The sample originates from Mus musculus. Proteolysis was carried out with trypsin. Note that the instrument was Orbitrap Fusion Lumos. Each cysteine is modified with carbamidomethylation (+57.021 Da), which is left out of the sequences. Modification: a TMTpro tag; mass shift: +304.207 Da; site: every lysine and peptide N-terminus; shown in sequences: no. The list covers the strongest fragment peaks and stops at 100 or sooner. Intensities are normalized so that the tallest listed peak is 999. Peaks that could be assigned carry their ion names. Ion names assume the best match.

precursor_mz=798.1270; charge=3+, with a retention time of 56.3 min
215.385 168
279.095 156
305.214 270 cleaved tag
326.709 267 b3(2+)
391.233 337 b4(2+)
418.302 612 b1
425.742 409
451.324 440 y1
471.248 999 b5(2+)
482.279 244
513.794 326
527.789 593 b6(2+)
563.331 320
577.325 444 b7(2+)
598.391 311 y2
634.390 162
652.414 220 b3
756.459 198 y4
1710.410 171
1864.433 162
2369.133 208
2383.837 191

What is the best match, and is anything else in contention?
IPHECLVIGALESAFK
Posterior probability: 99%

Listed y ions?
y1, y2 and y4.

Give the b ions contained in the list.
b1, b3, b4, b5, b6 and b7.

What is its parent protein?
Protein phosphatase 1H (Ppm1h, Q3UYC0), residues 234 to 249.

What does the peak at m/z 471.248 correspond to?
You are looking at b5(2+) at m/z 471.248, which corresponds to the first 5 residues (IPHEC), charge 2+.